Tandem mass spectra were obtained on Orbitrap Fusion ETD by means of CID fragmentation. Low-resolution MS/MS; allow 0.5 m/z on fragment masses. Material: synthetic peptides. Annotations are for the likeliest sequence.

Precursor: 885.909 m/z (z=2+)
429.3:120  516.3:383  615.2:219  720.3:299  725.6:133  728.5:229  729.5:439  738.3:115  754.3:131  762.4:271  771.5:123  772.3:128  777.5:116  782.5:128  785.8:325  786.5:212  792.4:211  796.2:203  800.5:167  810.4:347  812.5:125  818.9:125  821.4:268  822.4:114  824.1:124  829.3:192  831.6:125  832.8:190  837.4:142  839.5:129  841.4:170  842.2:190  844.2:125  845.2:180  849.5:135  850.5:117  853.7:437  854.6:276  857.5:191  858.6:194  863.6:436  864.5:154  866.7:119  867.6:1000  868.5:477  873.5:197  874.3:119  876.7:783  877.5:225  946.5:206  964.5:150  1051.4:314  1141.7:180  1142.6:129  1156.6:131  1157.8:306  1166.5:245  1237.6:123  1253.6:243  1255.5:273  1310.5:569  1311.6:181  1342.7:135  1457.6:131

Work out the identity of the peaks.
y3	429.3
y4	516.3
y5	615.2
b7	720.3
y13++	729.5
y6	762.4
y14++	785.8
precursor-H2O++	876.7
y8	964.5
y9	1051.4
b11	1156.6
y10	1166.5
b12-H2O	1237.6
y11	1253.6
b12	1255.5
y12	1310.5
y12 M+1	1311.6
b13	1342.7
y13	1457.6

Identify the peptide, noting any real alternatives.
ISLFGSDSTTM[+15.9949]VSC[+57.0215]LH - 99%

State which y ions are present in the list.
y3, y4, y5, y6, y8, y9, y10, y11, y12, y13 and y14.

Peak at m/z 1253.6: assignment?
The peak at m/z 1253.6 is the ion y11, which here means the last 11 residues (SDSTTMVSCLH), charge 1+.

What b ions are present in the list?
b7, b11, b12 and b13.